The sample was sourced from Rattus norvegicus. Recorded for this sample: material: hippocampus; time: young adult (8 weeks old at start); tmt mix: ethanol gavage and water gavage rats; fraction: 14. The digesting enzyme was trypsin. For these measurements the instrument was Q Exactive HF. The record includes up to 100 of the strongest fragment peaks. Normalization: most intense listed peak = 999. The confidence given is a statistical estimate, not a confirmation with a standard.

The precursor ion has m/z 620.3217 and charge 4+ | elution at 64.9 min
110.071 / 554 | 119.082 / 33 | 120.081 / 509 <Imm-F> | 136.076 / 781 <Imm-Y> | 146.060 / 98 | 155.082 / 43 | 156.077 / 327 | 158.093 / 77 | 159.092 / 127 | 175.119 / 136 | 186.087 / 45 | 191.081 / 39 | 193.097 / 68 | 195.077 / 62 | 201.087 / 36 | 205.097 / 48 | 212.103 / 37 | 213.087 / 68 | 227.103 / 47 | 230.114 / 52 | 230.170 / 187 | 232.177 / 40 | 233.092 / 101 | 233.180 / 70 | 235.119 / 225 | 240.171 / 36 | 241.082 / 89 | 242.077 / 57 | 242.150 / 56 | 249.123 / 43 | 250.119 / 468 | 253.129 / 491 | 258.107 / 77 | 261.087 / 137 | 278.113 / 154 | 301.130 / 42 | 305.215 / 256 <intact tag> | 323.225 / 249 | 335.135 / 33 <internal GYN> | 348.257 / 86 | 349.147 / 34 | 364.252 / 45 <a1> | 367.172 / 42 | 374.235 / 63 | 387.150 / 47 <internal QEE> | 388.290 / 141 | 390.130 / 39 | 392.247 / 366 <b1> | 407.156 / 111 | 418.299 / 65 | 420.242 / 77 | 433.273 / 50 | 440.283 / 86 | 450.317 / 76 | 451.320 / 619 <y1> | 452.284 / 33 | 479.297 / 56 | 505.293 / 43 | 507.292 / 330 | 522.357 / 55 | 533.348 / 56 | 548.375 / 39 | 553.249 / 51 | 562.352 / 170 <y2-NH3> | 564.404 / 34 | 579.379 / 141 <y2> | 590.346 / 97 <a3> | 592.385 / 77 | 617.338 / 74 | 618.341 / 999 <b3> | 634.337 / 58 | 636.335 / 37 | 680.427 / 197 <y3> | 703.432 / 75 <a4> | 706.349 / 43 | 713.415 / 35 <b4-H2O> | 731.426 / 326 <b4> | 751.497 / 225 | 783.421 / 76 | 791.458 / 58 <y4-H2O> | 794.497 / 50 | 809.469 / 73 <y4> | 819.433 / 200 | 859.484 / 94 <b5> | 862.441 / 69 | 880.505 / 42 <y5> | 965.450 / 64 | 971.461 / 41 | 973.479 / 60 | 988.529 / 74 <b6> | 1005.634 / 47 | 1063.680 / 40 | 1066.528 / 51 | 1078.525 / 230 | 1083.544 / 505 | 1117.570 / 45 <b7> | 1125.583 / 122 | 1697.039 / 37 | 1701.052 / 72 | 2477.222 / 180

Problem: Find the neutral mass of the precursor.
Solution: With 1.00728 as the proton mass, (m/z − 1.00728) × 4 = 2477.258 Da.

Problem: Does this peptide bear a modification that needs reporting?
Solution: Yes, the peptide carries a TMTpro tag on the N-terminus and a TMTpro tag on K16.

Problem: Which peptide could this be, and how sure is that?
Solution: (tmtpro)-SPELQEEFGYNAETQK(tmtpro) (very strong, 99%)

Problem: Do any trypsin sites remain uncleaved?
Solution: None were missed.